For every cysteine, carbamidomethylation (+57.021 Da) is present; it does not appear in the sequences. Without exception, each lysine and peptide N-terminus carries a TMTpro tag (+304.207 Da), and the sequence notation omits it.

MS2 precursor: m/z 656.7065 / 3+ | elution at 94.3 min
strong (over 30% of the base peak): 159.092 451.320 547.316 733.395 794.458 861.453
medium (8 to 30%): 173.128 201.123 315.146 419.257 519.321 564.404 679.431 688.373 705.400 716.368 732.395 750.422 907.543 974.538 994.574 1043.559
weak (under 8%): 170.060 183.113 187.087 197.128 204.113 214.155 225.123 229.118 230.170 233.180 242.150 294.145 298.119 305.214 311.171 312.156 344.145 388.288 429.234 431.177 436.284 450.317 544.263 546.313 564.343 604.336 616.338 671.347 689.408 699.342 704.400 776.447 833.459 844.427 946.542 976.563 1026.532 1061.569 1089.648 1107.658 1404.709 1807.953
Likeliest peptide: NQWQLSLDDLK
Confidence: 0.99
Runners-up: none
Modified residues: only the fixed ones
Calculated monoisotopic mass: 1967.0973 Da
Mass error: +0.2 ppm
Matched intensity: 86%
Backbone bonds with an ion: 10 of 10
Source protein: 2',3'-cyclic-nucleotide 3'-phosphodiesterase (Cnp, P13233)
Location: 164-174
Protein's organism: Rattus norvegicus
Fragment ions:
mz,ion
547.316,b2
733.395,b3
861.453,b4
451.320,y1
159.092,immonium W
794.458,y4
564.404,y2
679.431,y3
705.400,a3
419.257,b1
974.538,b5
994.574,y6
1043.559,b6-H2O
173.128,int(LS-CO)
716.368,b3-NH3
907.543,y5
315.146,int(QW)
201.123,int(LS)
519.321,a2
833.459,a4
1061.569,b6
1107.658,y7
305.214,tag ion
844.427,b4-NH3
344.145,int(LDD)
776.447,y4-H2O
431.177,int(SLDD)
976.563,y6-H2O
1404.709,b9
946.542,a5
229.118,int(LD)
214.155,int(QL-CO)
242.150,int(QL)
1089.648,y7-H2O
183.113,int(LS-H2O)
429.234,int(LSLD)

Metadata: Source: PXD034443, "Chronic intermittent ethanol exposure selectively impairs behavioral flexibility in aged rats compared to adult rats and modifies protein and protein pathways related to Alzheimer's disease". Origin (species): Rattus norvegicus. Protease for the digest: trypsin. The instrument was Q Exactive HF.